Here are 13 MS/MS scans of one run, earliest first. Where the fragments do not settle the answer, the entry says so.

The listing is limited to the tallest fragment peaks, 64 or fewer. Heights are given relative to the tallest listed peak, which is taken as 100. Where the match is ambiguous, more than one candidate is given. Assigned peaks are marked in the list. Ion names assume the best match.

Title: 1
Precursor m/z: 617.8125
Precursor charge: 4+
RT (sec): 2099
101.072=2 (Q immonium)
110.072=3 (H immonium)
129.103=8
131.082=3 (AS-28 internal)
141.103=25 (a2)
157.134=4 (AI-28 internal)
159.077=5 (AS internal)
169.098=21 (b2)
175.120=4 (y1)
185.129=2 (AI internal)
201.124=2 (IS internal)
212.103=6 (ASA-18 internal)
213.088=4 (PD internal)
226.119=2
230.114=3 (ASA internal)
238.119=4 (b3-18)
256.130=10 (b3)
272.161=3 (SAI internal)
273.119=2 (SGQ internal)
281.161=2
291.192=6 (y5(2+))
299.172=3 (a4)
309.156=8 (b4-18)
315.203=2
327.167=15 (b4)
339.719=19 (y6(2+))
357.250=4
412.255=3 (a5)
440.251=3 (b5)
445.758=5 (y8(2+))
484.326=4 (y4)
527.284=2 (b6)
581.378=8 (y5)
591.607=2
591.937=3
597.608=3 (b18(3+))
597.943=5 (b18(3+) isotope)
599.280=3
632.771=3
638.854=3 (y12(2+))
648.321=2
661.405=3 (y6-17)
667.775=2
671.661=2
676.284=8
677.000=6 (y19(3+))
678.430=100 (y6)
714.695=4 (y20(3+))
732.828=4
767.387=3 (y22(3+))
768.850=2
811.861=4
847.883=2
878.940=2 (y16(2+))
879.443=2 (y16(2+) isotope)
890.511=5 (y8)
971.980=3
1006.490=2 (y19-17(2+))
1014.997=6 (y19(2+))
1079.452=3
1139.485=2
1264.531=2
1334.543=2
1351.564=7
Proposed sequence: PASAISGQNNN[Deamidated]HSGNKPDPPPVLR (unlikely) or PASAISGQNN[Deamidated]NHSGNKPDPPPVLR (unlikely) or PASAISGQN[Deamidated]NNHSGNKPDPPPVLR (unlikely)
Same sequence; the site is what is uncertain.

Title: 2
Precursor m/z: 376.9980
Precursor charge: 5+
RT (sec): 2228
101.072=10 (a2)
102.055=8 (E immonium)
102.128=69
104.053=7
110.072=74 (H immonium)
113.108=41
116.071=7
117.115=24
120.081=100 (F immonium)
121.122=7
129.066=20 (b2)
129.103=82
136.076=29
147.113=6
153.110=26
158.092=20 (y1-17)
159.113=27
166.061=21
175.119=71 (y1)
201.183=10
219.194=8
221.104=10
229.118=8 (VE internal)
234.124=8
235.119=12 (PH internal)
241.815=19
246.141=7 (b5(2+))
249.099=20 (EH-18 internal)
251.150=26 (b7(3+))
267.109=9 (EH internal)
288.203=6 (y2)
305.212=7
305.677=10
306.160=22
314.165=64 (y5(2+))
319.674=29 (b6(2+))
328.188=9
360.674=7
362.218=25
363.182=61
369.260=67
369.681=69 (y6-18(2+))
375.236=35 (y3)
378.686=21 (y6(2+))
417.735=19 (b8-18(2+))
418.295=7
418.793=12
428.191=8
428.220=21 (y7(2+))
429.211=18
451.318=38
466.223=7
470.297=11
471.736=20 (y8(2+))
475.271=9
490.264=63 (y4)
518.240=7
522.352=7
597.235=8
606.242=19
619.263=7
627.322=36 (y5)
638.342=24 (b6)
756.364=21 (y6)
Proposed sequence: GAKPHFITSSVEHDSIR (confident)
Matched intensity: 51%

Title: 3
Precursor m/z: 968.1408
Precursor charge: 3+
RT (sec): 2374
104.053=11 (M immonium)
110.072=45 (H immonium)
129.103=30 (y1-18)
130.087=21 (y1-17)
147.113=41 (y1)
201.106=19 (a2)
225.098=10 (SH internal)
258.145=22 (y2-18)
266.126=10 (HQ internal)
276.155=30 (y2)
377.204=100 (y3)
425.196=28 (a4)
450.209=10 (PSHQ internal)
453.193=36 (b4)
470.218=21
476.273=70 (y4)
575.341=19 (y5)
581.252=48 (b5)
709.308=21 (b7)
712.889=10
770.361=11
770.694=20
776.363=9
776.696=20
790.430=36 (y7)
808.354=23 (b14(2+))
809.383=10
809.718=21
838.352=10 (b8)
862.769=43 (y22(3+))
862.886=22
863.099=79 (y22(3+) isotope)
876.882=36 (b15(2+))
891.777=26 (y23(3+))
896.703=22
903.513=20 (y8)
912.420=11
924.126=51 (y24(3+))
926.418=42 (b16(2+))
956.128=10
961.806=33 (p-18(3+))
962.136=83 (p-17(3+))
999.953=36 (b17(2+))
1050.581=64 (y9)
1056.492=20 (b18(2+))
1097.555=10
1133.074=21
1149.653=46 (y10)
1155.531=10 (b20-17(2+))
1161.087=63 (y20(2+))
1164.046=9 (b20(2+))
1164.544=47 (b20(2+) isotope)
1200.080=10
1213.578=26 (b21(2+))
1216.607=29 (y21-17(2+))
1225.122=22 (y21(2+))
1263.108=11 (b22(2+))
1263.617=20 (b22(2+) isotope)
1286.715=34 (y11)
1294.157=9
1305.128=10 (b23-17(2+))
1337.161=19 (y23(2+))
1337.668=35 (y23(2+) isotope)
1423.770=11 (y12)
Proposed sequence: MPSHQGAEQQQQQHHVFISQVVTEK isolated at M+1 (probable)
Matched intensity: 87%

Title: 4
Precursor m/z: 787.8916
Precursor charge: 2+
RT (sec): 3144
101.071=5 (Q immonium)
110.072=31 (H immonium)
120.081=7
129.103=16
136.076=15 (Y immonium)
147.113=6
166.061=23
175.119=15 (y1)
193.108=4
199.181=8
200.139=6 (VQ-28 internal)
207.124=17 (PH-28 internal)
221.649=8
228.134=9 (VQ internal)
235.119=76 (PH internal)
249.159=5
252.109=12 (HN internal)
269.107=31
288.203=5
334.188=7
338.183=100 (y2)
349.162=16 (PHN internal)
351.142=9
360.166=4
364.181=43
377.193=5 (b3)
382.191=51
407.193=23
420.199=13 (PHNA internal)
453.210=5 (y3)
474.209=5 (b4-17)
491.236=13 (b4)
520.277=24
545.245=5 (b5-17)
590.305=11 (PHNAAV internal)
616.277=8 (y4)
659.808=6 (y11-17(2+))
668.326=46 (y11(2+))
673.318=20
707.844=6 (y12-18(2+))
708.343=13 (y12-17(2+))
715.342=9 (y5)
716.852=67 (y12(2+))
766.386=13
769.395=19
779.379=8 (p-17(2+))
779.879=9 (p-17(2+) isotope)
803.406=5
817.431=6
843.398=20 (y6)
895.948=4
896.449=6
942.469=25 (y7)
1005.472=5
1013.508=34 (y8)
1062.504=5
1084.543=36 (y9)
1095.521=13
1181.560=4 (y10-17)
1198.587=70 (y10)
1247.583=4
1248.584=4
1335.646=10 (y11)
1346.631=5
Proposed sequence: [Carbamyl]-VPHNAAVQVYDYR (confident)
Matched intensity: 66%

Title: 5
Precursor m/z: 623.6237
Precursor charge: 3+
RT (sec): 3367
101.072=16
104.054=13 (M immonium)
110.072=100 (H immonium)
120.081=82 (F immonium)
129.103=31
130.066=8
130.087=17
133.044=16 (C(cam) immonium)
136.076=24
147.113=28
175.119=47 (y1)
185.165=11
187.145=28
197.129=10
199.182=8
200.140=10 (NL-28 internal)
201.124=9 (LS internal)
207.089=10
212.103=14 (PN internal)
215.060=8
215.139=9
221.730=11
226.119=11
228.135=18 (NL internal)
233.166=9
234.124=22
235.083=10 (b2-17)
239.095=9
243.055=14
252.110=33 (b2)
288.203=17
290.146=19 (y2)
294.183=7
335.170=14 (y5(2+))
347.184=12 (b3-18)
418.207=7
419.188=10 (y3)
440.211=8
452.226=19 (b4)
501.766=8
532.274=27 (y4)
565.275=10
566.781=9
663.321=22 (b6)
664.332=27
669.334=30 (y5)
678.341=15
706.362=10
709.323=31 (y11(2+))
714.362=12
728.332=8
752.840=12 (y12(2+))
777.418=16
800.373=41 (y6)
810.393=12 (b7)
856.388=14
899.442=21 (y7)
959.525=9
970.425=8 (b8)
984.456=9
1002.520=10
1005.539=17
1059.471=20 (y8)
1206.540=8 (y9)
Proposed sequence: HNLSPNFC[Carbamidomethyl]VMHLEDR (confident)
Matched intensity: 57%

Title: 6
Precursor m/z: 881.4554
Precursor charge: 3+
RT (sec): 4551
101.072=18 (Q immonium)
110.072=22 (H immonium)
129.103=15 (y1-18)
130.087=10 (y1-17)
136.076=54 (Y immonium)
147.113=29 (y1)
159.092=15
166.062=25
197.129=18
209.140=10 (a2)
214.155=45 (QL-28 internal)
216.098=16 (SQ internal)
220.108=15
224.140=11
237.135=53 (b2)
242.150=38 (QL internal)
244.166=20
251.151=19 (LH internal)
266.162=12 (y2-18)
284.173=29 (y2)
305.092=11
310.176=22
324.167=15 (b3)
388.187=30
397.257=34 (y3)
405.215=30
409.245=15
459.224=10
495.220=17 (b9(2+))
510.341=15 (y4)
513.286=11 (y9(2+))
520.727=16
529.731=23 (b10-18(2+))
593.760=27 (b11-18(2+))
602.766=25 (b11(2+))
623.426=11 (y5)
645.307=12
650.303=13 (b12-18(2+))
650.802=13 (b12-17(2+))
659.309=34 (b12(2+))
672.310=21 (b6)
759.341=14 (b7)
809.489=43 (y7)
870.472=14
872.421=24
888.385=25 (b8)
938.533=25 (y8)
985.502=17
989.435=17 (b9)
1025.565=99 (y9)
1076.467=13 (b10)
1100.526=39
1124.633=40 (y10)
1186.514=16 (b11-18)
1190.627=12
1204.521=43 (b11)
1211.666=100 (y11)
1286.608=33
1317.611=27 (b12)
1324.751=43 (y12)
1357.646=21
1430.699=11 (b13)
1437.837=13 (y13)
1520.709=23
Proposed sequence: VHSYNASETSQLLSVSEGELILHK isolated at M+1 (probable)
Matched intensity: 73%

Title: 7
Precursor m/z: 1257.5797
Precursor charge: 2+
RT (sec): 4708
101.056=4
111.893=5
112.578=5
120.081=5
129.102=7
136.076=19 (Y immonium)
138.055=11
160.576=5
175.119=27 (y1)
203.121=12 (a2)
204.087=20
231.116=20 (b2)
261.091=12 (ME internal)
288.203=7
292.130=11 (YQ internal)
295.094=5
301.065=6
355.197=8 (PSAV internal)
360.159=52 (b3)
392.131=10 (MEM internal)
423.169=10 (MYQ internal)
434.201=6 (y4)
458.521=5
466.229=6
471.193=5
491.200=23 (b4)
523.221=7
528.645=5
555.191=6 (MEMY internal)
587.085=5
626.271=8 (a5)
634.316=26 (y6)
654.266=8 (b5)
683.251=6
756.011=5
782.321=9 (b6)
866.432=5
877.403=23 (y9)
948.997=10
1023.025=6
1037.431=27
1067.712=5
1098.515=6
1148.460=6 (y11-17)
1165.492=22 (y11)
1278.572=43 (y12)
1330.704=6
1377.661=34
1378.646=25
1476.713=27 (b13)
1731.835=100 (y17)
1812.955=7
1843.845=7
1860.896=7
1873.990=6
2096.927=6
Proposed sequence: VMEMYQPSAVVLQC[Carbamidomethyl]GADSLSGDR isolated at M+1 (probable)
Matched intensity: 64%

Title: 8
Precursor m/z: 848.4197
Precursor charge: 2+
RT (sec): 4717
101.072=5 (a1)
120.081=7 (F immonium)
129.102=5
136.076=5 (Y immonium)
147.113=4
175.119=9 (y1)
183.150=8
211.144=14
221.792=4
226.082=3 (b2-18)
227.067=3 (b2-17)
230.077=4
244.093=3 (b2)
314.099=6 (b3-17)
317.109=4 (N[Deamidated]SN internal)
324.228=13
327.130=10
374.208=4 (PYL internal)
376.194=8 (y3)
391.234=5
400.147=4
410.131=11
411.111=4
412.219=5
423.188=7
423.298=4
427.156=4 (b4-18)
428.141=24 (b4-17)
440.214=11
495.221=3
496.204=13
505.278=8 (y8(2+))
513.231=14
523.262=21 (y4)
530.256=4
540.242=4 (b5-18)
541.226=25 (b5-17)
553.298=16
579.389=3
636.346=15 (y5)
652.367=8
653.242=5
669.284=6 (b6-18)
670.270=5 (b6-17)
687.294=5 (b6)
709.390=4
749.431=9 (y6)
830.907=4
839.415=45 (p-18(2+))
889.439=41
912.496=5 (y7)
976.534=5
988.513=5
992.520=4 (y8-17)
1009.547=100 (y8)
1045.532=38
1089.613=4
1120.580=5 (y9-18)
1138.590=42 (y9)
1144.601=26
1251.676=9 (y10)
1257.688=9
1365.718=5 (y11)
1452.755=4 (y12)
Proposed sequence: QN[Deamidated]SNIEPYLIFSNR (confident)
Matched intensity: 56%
Further peaks fit a co-eluting peptide: NDPLLVGVPASENPFK [z=2] - y1 147.113, b2 230.077, b3 327.130, y3 391.234, b4 440.214, b5 553.298, b6 652.367, b7 709.390, y8 889.439, y9 988.513, y10 1045.532, y11 1144.601, y12 1257.688

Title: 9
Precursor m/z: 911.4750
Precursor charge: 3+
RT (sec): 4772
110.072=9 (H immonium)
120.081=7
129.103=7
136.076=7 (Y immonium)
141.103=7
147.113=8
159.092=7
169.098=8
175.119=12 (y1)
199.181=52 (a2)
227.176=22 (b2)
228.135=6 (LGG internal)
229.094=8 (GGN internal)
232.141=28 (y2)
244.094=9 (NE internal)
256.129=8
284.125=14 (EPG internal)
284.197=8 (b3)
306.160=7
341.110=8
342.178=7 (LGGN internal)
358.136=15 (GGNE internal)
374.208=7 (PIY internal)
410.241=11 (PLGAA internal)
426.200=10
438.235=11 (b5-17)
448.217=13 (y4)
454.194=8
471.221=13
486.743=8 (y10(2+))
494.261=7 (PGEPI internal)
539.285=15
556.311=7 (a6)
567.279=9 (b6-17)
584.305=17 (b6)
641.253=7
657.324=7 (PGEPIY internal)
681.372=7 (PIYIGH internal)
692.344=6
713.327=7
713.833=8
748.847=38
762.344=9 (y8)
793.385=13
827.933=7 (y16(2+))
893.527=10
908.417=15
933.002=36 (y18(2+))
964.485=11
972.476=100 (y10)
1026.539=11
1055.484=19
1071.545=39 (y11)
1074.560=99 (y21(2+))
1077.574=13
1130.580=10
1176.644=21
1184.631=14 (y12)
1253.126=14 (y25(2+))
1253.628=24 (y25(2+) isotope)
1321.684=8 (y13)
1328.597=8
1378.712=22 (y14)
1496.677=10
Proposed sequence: ILGGNEPGEPIYIGHIVPLGAADTDGR isolated at M+1 (probable)
Matched intensity: 68%

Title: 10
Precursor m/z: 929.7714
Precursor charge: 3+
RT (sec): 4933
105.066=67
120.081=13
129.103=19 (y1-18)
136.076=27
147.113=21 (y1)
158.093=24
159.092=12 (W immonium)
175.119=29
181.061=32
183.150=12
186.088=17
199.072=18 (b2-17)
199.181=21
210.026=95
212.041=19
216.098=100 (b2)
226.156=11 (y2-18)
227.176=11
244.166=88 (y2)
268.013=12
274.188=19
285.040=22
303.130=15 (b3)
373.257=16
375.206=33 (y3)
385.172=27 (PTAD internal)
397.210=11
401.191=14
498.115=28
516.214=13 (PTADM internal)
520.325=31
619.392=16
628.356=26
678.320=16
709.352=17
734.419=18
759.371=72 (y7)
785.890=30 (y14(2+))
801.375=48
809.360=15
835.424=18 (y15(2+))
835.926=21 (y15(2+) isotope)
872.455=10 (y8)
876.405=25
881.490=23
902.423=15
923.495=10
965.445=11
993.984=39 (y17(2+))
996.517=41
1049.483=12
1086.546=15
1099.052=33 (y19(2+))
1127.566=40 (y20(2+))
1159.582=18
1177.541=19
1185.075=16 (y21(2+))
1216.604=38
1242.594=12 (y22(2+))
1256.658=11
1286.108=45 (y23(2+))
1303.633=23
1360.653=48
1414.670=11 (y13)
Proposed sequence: SQSDDGPIMWVRPGEQMIPTADMPK isolated at M+1 (probable)
Matched intensity: 42%

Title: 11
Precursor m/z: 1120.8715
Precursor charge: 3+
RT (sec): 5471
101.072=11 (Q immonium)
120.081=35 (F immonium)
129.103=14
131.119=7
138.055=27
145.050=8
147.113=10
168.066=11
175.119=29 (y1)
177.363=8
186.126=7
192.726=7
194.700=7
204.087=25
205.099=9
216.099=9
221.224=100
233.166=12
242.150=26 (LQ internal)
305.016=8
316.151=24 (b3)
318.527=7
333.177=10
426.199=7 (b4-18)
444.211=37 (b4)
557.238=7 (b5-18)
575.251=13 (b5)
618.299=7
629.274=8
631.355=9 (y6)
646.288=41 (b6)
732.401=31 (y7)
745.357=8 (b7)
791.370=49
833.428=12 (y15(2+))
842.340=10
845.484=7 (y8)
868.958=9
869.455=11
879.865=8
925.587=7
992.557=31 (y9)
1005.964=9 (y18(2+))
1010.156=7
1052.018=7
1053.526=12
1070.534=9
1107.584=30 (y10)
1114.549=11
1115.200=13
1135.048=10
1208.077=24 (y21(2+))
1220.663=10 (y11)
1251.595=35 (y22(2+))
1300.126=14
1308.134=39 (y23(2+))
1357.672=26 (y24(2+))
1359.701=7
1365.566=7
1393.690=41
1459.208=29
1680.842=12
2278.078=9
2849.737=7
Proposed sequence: SDLQMAVLSFEKDDDHNGHIDFITAASNLR isolated at M+1 (probable)
Matched intensity: 46%

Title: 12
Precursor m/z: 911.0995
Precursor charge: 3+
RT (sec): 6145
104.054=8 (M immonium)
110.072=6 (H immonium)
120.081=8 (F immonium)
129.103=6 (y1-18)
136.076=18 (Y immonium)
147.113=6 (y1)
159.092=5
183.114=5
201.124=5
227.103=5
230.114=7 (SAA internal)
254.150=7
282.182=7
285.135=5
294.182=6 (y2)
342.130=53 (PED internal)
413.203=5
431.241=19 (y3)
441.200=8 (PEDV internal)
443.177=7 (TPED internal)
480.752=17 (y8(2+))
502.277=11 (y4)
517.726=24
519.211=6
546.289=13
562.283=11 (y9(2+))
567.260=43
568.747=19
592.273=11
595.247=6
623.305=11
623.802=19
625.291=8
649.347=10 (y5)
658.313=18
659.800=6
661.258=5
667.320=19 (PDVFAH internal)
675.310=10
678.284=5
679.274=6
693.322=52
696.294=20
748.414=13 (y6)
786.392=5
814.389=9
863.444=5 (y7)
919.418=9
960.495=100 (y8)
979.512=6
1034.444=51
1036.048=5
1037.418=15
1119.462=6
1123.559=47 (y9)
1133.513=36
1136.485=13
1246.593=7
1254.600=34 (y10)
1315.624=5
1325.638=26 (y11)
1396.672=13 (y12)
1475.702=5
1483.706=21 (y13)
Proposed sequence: [Acetyl]-HGEEVTPEDVLSAAMYPDVFAHFK (confident)
Matched intensity: 49%

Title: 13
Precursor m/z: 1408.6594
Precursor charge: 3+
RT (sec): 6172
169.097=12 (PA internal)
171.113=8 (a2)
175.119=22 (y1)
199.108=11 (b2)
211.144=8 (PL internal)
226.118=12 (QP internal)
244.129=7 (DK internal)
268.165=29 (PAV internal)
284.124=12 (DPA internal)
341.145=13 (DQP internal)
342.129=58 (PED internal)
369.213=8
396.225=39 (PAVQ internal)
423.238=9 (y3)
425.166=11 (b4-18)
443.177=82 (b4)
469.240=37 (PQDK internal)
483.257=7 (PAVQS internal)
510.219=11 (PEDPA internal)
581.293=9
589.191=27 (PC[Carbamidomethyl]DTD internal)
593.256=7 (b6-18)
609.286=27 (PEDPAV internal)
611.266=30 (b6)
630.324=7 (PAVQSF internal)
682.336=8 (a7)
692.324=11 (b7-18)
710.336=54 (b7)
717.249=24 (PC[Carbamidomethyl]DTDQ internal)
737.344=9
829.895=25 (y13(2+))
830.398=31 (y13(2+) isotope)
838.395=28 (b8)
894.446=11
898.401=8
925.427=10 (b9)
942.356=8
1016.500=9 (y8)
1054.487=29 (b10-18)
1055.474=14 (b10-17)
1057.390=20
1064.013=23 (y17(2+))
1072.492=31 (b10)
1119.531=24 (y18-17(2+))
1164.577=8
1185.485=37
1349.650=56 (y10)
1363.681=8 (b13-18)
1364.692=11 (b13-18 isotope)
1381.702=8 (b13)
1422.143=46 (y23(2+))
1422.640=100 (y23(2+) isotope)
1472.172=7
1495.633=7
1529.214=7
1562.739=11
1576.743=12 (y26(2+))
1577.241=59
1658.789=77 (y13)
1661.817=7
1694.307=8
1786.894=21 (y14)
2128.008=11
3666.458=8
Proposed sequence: TPEDPAVQSFPLVPC[Carbamidomethyl]DTDQPQDKPPDWFTSYLETFR (probable)
Matched intensity: 82%

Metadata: The sample derives from Homo sapiens. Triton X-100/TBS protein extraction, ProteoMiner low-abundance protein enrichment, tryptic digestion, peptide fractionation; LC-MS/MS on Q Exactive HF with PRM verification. Sample details: material: kidney tissue; method: LC-MS/MS, Q Exactive HF. Digestion: trypsin. Acquired with HCD fragmentation.